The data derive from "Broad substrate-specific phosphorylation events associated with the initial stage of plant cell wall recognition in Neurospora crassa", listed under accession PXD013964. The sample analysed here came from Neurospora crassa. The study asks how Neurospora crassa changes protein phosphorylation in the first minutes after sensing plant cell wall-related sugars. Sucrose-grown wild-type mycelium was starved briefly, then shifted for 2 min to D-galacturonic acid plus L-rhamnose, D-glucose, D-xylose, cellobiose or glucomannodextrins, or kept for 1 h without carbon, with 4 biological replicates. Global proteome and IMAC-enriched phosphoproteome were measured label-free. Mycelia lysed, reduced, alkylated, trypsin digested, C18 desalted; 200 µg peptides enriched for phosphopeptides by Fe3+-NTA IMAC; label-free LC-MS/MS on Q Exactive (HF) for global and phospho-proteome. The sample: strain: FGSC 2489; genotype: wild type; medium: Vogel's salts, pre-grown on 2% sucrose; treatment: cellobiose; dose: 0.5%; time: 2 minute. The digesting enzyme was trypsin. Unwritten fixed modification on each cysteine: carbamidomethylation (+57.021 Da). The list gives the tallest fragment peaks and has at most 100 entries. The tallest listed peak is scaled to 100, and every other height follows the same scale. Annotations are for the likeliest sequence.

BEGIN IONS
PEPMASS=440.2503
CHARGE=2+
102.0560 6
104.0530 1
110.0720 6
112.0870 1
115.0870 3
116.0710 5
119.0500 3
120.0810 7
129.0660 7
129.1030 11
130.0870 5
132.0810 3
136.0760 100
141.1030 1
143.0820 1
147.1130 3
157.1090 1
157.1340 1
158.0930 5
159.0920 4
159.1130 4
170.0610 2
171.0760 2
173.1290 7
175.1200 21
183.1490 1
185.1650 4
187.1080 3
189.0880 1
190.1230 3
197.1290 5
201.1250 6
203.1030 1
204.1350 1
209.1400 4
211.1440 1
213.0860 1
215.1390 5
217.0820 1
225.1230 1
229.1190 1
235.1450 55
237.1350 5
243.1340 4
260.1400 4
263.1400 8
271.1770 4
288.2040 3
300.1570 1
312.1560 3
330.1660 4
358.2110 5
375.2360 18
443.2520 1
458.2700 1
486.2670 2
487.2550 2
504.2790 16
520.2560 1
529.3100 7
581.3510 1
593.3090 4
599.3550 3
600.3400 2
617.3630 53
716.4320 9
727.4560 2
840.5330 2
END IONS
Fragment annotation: 175.12 y1 | 288.20 y2 | 375.24 y3 | 504.28 y4 | 617.36 y5 | 716.43 y6 | 263.14 b2 | 157.11 y1-H2O | 158.09 y1-NH3 | 271.18 y2-NH3 | 486.27 y4-H2O | 599.36 y5-H2O | 600.34 y5-NH3 | 358.21 b3-H2O | 487.26 b4-H2O | 235.15 a2 | 173.13 internal-SI-CO | 189.09 internal-ES-CO | 201.13 internal-SI | 215.14 internal-IE-CO | 217.08 internal-ES | 225.12 internal-IE-H2O | 243.13 internal-IE | 312.16 internal-IES-H2O | 330.17 internal-IES | 443.25 internal-IESI | 102.06 imm E | 112.09 imm R-NH3 | 136.08 imm Y
Best hit: YVIESIR
Assignment confidence: 99%
Runners-up: none found
Modified residues: none | Precursor error: -0.1 ppm | Matched intensity: 74% | Protein match: tRNA (uracil(54)-C(5))-methyltransferase (NCU06780, Q1K8Z0) | Location: 614-620 | Organism: Neurospora crassa | Neutral mass: 878.486 Da